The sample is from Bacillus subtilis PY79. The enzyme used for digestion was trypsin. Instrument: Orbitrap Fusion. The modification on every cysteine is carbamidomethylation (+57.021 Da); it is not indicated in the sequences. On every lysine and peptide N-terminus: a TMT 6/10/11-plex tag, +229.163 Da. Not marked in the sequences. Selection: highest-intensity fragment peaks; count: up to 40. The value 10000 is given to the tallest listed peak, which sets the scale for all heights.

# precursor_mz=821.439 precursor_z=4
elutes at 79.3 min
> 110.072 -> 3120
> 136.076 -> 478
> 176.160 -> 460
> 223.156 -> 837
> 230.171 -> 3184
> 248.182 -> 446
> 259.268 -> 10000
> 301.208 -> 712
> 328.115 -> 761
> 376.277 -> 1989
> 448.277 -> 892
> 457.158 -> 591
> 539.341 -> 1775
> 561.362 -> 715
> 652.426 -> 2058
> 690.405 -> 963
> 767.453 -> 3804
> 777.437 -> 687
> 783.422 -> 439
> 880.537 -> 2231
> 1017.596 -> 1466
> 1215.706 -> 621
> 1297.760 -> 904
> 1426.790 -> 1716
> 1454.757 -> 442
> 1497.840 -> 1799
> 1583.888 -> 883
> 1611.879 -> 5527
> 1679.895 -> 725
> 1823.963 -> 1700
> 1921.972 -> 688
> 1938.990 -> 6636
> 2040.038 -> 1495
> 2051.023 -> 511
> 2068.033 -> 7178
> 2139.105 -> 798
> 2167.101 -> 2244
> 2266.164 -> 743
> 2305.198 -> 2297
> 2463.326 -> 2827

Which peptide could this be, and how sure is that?
1. AFIESYKEANPN[Deamidated]DEVVHIDLYK	high

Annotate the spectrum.
376.277: y1 | 539.341: y2 | 652.426: y3 | 767.453: y4 | 880.537: y5 | 1017.596: y6 | 301.208: b1 | 448.277: b2 | 561.362: b3 | 690.405: b4 | 777.437: b5 | 1297.760: b7 | 1426.790: b8 | 1497.840: b9 | 1611.879: b10 | 1823.963: b12 | 1938.990: b13 | 2068.033: b14 | 2167.101: b15 | 2266.164: b16 | 1921.972: b13-NH3 | 2051.023: b14-NH3 | 1583.888: a10 | 2040.038: a14 | 2139.105: a15 | 328.115: int. PN[Deamidated]D | 457.158: int. PN[Deamidated]DE | 110.072: imm. H | 136.076: imm. Y | 230.171: intact tag

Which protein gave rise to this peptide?
FMN-dependent NADH:quinone oxidoreductase 2 (azoR2, O32224), residues 25 to 46.